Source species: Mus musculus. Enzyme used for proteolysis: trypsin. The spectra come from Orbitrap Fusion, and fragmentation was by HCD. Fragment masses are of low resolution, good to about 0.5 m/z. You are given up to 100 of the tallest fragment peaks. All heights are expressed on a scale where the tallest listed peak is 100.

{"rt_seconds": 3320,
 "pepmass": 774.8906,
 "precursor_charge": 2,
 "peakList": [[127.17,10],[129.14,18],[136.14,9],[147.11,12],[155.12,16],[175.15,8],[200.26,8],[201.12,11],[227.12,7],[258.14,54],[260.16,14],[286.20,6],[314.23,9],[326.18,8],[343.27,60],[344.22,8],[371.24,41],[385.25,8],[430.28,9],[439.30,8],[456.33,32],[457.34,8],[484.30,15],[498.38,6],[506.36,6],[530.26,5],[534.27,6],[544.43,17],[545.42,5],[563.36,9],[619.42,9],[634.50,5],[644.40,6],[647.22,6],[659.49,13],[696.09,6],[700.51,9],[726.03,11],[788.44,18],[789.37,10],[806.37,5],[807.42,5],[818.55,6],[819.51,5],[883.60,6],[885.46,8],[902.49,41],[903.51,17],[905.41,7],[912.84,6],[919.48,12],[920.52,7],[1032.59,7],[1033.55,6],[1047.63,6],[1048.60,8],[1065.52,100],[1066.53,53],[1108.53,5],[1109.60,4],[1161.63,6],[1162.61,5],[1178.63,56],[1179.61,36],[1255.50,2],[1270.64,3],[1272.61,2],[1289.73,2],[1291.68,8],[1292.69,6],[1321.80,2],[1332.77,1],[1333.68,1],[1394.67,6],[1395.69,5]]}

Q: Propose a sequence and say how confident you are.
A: GPCIIYNEDNGIIK (near certain, 99%)

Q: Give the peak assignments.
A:
y_9: 1065.52
a_4: 343.27
y_10: 1178.63
b_3: 258.14
y_9 iso1: 1066.53
b_4: 371.24
y_8: 902.49
y_10 iso1: 1179.61
a_5: 456.33
y_1-H2O: 129.14
y_7: 788.44
y_8 iso1: 903.51
y_5: 544.43
b_2: 155.12
b_5: 484.30
y_2: 260.16
y_6: 659.49
y_1: 147.11
a_2: 127.17
y_7 iso1: 789.37
imm Y: 136.14
a_6: 619.42
y_4: 430.28
y_11: 1291.68
y_9-NH3: 1048.60
y_8-NH3: 885.46
y_11 iso1: 1292.69
y_9-H2O: 1047.63
b_6: 647.22
y_10-NH3: 1161.63
y_12: 1394.67
y_10-NH3 iso1: 1162.61
y_12 iso1: 1395.69
y_5 iso1: 545.42
b_12: 1289.73
b_12-NH3: 1272.61

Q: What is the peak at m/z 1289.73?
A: The annotation at m/z 1289.73 is b_12, which stands for the first 12 residues (GPCIIYNEDNGI), charge 1+.